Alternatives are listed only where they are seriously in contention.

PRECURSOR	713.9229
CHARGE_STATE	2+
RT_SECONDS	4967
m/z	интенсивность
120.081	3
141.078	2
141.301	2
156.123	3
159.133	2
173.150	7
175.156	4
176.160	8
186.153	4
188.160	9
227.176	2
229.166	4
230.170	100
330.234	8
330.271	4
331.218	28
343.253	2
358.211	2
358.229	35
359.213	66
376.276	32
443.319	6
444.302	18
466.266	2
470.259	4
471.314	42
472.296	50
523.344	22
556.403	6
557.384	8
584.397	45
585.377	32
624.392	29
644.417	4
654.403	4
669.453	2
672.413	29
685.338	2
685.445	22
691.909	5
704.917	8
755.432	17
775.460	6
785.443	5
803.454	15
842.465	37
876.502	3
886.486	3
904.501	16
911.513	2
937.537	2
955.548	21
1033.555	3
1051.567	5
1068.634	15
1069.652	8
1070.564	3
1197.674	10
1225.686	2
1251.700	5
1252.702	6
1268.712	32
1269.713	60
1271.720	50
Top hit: [TMT6plex]-ELLSMTFK[TMT6plex]
Probability: 0.99
Precursor mass error: +0.4 ppm
Bonds covered: 7 of 7
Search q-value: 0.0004
Order not fixed by the main ion series: none
Assignments: 120.081 -> imm. F, 227.176 -> int(LL), 230.170 -> tag ion, 331.218 -> a1, 359.213 -> b1, 376.276 -> y1, 444.302 -> a2, 472.296 -> b2, 523.344 -> y2, 557.384 -> a3, 585.377 -> b3, 624.392 -> y3, 644.417 -> a4, 654.403 -> b4-H2O, 672.413 -> b4, 704.917 -> parent-H2O++, 755.432 -> y4, 775.460 -> a5, 785.443 -> b5-H2O, 803.454 -> b5, 842.465 -> y5, 876.502 -> a6, 886.486 -> b6-H2O, 904.501 -> b6, 937.537 -> y6-H2O, 955.548 -> y6, 1033.555 -> b7-H2O, 1051.567 -> b7, 1068.634 -> y7, 1069.652 -> y7 isotope

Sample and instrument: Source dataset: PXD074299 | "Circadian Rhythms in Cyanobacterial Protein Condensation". Species sampled: Synechococcus elongatus PCC 7942 = FACHB-805. Sample details: strain: PCC 7942; time: dusk; extract: soluble supernatant fraction. Digested with trypsin. Instrument and fragmentation method: Orbitrap Fusion Lumos, HCD.